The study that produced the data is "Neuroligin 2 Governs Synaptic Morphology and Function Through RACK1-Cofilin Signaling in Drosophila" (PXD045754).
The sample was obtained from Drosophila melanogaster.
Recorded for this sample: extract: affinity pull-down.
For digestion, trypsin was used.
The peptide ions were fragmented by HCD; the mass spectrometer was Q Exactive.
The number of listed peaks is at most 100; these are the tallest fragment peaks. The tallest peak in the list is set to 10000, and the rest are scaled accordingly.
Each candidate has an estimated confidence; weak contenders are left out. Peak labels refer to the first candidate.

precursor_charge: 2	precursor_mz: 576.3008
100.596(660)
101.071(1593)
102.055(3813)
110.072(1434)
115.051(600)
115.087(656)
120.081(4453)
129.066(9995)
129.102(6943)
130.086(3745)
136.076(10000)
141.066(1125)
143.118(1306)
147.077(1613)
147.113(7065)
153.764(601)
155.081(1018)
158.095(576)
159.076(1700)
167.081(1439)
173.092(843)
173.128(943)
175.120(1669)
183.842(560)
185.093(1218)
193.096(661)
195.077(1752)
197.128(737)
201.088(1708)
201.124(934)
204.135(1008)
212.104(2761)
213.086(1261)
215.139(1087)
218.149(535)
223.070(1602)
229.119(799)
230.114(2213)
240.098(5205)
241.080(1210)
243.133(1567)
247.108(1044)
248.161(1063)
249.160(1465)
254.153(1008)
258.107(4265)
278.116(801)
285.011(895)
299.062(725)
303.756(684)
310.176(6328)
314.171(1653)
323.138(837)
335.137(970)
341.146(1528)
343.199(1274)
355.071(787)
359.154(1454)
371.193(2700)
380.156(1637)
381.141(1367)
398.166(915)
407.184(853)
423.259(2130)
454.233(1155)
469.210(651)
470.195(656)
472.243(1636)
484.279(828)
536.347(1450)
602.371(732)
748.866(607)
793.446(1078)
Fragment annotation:
  147.113 y1
  310.176 y2
  423.259 y3
  536.347 y4
  793.446 y7
  258.107 b2
  359.154 b3
  129.102 y1-18
  130.086 y1-17
  240.098 b2-18
  241.080 b2-17
  341.146 b3-18
  398.166 b4-18
  469.210 b5-18
  102.055 a1
  230.114 a2
  314.171 int(AEL)
  371.193 int(GAEL)
  101.071 imm. Q
  136.076 imm. Y
Interpretation: EQTGAELLYK
Posterior probability: 99%
Other possibilities: n/a
PTMs: none; Monoisotopic mass: 1150.5870 Da; Precursor error: +0.0 ppm; Backbone bonds with an ion: 6 of 9; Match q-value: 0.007; Source protein: SD10334p (unc-45, Q960B1); Location: 175-184; Order not fixed by the main ion series: E1-Q2, G4-E6